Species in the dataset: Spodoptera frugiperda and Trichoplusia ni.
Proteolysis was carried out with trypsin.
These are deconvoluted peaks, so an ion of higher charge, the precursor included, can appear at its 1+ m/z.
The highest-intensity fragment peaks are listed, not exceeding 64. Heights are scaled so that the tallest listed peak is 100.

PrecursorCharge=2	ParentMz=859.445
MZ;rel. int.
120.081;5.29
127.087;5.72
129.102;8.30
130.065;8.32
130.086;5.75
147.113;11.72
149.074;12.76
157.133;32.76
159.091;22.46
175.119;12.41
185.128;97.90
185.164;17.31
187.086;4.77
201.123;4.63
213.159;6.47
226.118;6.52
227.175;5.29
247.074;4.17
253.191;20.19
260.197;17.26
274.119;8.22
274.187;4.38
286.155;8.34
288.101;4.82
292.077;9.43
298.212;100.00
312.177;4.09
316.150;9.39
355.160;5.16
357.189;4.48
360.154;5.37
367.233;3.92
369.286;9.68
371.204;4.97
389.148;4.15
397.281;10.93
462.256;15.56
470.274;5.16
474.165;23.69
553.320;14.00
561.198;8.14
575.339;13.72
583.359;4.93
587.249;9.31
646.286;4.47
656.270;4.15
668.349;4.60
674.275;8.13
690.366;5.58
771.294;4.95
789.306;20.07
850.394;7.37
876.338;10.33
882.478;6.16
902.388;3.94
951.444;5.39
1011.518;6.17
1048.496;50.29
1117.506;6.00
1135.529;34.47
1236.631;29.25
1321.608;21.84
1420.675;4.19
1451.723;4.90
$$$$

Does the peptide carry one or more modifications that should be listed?
Yes, the following: carbamidomethylation on C9.

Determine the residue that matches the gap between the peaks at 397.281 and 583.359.
Spacing 186.078 -> tryptophan (W), residue mass 186.079.

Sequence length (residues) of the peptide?
Residue count: 15.

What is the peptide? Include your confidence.
ALLVWSPTC[Carbamidomethyl]DISDIK
Probability: 0.99
Close rivals: none close

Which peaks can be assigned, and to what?
298.212 -> b3 | 185.128 -> b2 | 1048.496 -> y9 | 1135.529 -> y10 | 157.133 -> a2 | 474.165 -> PTC[Carbamidomethyl]D internal | 159.091 -> imm(W) | 1321.608 -> y11 | 185.164 -> LV-CO internal | 260.197 -> y2 | 462.256 -> y4 | 575.339 -> y5 | 147.113 -> y1 | 397.281 -> b4 | 369.286 -> a4 | 316.150 -> DIS internal | 587.249 -> PTC[Carbamidomethyl]DI internal | 286.155 -> VW internal | 129.102 -> y1-H2O | 274.119 -> WS internal | 850.394 -> y7 | 213.159 -> LV internal | 130.086 -> y1-NH3 | 690.366 -> y6 | 951.444 -> y8 | 227.175 -> LL internal | 583.359 -> b5 | 201.123 -> IS internal | 1420.675 -> y12 | 389.148 -> C[Carbamidomethyl]DI internal

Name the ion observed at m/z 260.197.
Ion y2 is the peak at m/z 260.197: the last 2 residues (IK), charge 1+.

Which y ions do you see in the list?
y1, y2, y4, y5, y6, y7, y8, y9, y10, y11 and y12.

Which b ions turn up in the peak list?
b2, b3, b4 and b5.